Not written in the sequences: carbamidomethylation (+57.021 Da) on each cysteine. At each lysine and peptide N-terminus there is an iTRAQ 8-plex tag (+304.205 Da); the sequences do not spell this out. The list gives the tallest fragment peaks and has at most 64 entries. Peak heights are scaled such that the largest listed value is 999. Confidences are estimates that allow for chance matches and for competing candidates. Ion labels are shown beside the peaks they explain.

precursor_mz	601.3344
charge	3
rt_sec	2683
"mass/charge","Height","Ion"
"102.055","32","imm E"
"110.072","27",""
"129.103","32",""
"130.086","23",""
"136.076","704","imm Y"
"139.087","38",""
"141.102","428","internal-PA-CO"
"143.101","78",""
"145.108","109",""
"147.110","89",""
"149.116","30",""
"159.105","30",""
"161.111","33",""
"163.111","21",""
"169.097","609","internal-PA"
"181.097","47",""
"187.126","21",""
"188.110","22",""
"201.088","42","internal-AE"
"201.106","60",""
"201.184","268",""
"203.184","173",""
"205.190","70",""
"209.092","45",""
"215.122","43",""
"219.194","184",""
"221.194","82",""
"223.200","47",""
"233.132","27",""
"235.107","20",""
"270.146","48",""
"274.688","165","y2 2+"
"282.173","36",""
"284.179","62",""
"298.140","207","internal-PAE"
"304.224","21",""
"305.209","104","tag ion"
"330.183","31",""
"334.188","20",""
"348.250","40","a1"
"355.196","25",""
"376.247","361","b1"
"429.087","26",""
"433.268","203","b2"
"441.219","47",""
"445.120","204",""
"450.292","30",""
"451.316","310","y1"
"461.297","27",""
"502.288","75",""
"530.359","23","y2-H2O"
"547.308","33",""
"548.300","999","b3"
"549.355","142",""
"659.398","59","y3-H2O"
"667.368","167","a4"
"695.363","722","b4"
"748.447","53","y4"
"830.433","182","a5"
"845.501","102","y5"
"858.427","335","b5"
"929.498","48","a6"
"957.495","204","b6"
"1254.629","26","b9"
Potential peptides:
#1 AGN(deam)FYVPAEPK 99%
PTMs: deamidation on N3
Elemental formula: C70[13C]14H128N18[15N]2O23
Monoisotopic mass: 1800.9872 Da
Mass error: -3.2 ppm
Bonds covered: 9 of 10

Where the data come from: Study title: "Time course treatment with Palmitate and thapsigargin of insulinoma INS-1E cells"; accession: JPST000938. The biological material was derived from Rattus rattus. Experimental condition: material: INS-1E insulinoma cells; strain: INS-1E. Enzymatic digestion was performed using trypsin. Precursors were fragmented using HCD; instrument: LTQ Orbitrap Velos.